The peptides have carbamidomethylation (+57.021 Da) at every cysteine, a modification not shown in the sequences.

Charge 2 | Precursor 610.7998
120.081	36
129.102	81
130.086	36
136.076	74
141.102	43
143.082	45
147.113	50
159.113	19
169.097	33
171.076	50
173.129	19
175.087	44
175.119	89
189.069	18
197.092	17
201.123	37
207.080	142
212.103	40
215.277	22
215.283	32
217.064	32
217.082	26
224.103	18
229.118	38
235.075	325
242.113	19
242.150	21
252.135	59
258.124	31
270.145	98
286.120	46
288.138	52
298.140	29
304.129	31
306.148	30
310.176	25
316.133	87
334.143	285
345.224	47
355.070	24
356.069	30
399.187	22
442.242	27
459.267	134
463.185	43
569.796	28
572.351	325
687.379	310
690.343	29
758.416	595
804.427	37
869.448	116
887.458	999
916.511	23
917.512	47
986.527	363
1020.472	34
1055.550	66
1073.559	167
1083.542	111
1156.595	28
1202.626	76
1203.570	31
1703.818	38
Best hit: M[Oxidation]SVEADINGLR
Chance of being right: 99%
Modified residues: oxidation on M1
Elemental formula: C49H85N15O19S
Calculated monoisotopic mass: 1219.5867 Da
Error: -1.3 ppm
Bonds covered: 9 of 10
Stretches of unproven order: G9-L10
Identified fragments:
* 175.119 = y1
* 345.224 = y3
* 459.267 = y4
* 572.351 = y5
* 687.379 = y6
* 758.416 = y7
* 887.458 = y8
* 986.527 = y9
* 1073.559 = y10
* 235.075 = b2
* 334.143 = b3
* 463.185 = b4
* 442.242 = y4-NH3
* 869.448 = y8-H2O
* 1055.550 = y10-H2O
* 171.076 = b2-CH4SO
* 217.064 = b2-H2O
* 270.145 = b3-CH4SO
* 316.133 = b3-H2O
* 399.187 = b4-CH4SO
* 207.080 = a2
* 306.148 = a3
* 201.123 = int. VE-CO
* 229.118 = int. VE

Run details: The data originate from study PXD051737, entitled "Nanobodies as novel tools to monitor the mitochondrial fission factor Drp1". The sample analysed here came from Homo sapiens. Sample conditions: strain: HEK293; material: cell lysate pull-down (bound fraction); extract: nanotrap immunoprecipitation. Proteins were subjected to digestion with trypsin. The experiment used Q Exactive HF as its mass spectrometer. The peak lists were processed by MaxQuant, which moves fragments of known charge to their 1+ m/z.